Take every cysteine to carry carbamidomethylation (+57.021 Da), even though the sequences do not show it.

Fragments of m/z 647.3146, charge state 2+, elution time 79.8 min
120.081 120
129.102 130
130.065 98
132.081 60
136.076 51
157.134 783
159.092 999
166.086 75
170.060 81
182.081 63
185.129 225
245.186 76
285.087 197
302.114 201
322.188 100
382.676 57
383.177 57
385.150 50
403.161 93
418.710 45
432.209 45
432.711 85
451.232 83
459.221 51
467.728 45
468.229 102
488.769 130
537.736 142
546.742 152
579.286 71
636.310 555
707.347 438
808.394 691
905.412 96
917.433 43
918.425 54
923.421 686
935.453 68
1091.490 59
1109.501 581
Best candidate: AIWDTAGQERF 99%
Modifications: none; Formula: C58H84N16O18; Theoretical neutral mass: 1292.6149 Da; Matched intensity: 80%; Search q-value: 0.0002; Order taken from the database: A1-I2
Peaks accounted for: 159.092 [W immonium] | 157.134 [a2] | 808.394 [y7] | 923.421 [y8] | 1109.501 [y9] | 636.310 [y5] | 707.347 [y6] | 185.129 [b2] | 302.114 [internal WD] | 546.742 [y9-NH3++] | 120.081 [F immonium] | 468.229 [b4-H2O] | 322.188 [y2] | 905.412 [y8-H2O] | 403.161 [internal WDT] | 451.232 [y3] | 166.086 [y1] | 579.286 [y4] | 1091.490 [y9-H2O] | 385.150 [internal WDT-H2O]

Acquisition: The origin of the sample is Homo sapiens. Recorded for this sample: material: prefrontal cortex, sarkosyl-insoluble filament extract; clinical group: FTLD-TDP type C; extract: sarkosyl-insoluble, chymotrypsin digest; fraction: 3. Cleavage enzyme: chymotrypsin. MS instrument: Q Exactive Plus | fragmentation: HCD.